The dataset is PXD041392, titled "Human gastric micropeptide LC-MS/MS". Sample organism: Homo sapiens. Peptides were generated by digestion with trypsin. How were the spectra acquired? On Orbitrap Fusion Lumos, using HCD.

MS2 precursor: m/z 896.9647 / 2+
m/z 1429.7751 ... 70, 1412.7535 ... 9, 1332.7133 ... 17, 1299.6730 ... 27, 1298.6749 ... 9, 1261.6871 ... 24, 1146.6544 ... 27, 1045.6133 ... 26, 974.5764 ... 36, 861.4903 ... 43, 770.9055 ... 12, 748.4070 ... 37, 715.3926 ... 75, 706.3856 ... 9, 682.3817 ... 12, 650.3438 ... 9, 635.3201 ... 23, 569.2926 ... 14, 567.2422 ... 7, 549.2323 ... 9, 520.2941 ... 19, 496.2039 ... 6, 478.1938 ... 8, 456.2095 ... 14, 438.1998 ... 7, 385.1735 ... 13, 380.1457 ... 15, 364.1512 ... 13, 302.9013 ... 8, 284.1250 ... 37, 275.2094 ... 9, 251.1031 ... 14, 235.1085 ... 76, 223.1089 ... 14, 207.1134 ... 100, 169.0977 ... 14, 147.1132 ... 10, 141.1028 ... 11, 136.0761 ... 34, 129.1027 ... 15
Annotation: 129.1027: y1-H2O, 136.0761: Imm-Y, 141.1028: internal PA-CO, 147.1132: y1, 169.0977: internal PA, 207.1134: a2, 235.1085: b2, 275.2094: y2, 284.1250: internal PAD, 364.1512: b3, 385.1735: internal PADT, 456.2095: internal PADTA, 520.2941: y4, 569.2926: internal PADTAL, 635.3201: y5, 706.3856: y13-H2O^2, 715.3926: y13^2, 748.4070: y6, 770.9055: y14-H2O^2, 861.4903: y7, 974.5764: y8, 1045.6133: y9, 1146.6544: y10, 1261.6871: y11, 1332.7133: y12, 1412.7535: y13-NH3, 1429.7751: y13
Proposed peptide: AYEPADTALLLDNMKK
Confidence in the match: 0.99
Modifications: none
Monoisotopic mass: 1791.9077 Da
Matched intensity: 84%
Backbone bonds with an ion: 13 of 15
From protein: Anterior gradient protein 2 homolog (AGR2, O95994)
Species: Homo sapiens
Observed mass: 1791.915 Da
Order not shown by the fragments: A1-Y2, N13-M14